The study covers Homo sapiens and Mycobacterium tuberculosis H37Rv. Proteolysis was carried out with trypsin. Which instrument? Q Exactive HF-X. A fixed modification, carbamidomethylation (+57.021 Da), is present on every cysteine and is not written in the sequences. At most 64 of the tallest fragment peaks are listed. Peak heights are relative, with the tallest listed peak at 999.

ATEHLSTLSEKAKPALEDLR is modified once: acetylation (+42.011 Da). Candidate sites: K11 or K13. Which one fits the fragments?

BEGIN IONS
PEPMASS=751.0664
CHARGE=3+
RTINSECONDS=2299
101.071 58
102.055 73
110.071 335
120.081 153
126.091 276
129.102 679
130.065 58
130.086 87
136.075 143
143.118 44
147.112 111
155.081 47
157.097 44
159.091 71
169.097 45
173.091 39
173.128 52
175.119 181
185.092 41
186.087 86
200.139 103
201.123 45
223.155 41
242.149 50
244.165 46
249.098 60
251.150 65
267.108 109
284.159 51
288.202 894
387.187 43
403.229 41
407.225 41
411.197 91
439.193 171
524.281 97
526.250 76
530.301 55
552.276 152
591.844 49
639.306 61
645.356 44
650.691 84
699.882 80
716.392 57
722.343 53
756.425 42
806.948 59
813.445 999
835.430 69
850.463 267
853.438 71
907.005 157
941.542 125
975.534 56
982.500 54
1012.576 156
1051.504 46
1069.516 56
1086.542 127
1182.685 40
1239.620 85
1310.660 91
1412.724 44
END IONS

The modification is located at K11, i.e. ATEHLSTLSEK[+42.0106]AKPALEDLR. Supporting ion data: y8 at 941.542, y9 at 1012.576 and b12 at 1310.660. Fit: K11, not K13.

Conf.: 0.90
What each peak is: 813.445 -> y7, 288.202 -> y2, 110.071 -> immonium H, 126.091 -> immonium K(ac)-NH3, 850.463 -> y15++, 175.119 -> y1, 439.193 -> b4, 907.005 -> y16++, 1012.576 -> y9, 552.276 -> b5, 941.542 -> y8, 267.108 -> internal-EH, 200.139 -> internal-AK, 524.281 -> a5, 411.197 -> a4, 1310.660 -> b12, 1239.620 -> b11, 650.691 -> y17+++, 699.882 -> y12++, 526.250 -> b10-H2O++, 102.055 -> immonium E, 853.438 -> b8, 835.430 -> b8-H2O, 251.150 -> internal-HL, 639.306 -> b6, 249.098 -> internal-EH-H2O, 806.948 -> y14++, 716.392 -> y6, 1069.516 -> b10, 975.534 -> y17++, 982.500 -> b18++, 722.343 -> b7-H2O, 173.128 -> internal-LS-CO, 242.149 -> internal-K[+42.0106]A, 591.844 -> y10++, 155.081 -> b2-H2O, 1051.504 -> b10-H2O, 201.123 -> internal-LS, 169.097 -> internal-PA, 645.356 -> y5, 143.118 -> immonium K(ac), 387.187 -> internal-SEK[+42.0106], 756.425 -> y13++, 223.155 -> internal-HL-CO, 403.229 -> y3, 407.225 -> y7++, 1182.685 -> y10, 173.091 -> b2